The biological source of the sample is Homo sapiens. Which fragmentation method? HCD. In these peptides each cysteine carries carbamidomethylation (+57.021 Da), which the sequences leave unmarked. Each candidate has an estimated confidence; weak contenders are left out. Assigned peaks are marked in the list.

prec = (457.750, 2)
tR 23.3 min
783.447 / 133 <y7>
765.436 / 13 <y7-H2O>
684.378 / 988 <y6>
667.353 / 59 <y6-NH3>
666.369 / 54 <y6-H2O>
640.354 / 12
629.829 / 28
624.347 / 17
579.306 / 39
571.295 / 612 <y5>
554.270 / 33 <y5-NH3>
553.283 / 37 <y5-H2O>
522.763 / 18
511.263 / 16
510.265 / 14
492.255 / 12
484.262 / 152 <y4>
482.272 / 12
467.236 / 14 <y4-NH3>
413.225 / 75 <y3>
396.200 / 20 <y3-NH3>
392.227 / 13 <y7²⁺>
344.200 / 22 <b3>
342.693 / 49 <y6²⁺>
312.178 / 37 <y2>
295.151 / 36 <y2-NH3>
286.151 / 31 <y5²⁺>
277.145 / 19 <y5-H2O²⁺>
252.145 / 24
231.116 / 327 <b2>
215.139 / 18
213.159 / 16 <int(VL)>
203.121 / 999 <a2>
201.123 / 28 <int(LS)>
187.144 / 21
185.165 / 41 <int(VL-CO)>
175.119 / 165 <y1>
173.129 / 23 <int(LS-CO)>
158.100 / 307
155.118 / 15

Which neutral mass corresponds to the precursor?
The calculation (m/z − 1.00728) × 2 returns 913.485 Da.

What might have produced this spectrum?
* MVLSATHR, very high, 99%

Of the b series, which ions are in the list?
b2 and b3.

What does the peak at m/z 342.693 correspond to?
m/z 342.693 represents y6²⁺, namely the last 6 residues (LSATHR), charge 2+.